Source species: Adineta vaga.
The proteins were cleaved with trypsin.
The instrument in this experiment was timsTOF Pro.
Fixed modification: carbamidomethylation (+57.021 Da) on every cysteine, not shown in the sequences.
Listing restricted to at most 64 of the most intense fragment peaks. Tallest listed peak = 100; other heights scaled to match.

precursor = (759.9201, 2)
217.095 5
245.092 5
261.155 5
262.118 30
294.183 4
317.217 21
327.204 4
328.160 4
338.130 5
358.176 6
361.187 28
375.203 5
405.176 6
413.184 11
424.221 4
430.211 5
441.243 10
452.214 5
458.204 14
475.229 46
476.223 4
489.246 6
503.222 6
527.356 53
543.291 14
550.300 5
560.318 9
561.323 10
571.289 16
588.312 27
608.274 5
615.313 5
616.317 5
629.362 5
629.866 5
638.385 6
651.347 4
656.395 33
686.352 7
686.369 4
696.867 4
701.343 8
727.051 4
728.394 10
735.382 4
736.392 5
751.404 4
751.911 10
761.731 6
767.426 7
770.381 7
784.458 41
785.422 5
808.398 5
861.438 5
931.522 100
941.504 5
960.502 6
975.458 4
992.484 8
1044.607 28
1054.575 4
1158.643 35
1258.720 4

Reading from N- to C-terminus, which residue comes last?
That is lysine (K).

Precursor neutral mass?
Neutral mass = 2 × (m/z − 1.00728) = 1517.826 Da.

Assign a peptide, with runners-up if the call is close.
FNVNIFQEPLLGK
How sure: 0.99

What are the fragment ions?
245.092 -> b(2)-NH3, 262.118 -> b(2), 317.217 -> y(3), 327.204 -> int(VNI), 328.160 -> int(NVN), 361.187 -> b(3), 375.203 -> int(NIF), 405.176 -> int(FQE), 441.243 -> int(NVNI), 458.204 -> b(4)-NH3, 475.229 -> b(4), 527.356 -> y(5), 560.318 -> a(5), 571.289 -> b(5)-NH3, 588.312 -> b(5), 629.362 -> y(11)^2+, 629.866 -> y(11)^2+ M+1, 638.385 -> y(6)-H2O, 656.395 -> y(6), 735.382 -> b(6), 751.404 -> precursor-NH3^2+, 767.426 -> y(7)-NH3, 784.458 -> y(7), 931.522 -> y(8), 975.458 -> b(8)-NH3, 992.484 -> b(8), 1044.607 -> y(9), 1158.643 -> y(10)

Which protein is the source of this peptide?
Choline/carnitine acyltransferase domain-containing protein (EDS130_LOCUS23732, A0A814UA24, Adineta ricciae), residues 450 to 462; it is shared, with other genes numbering 1.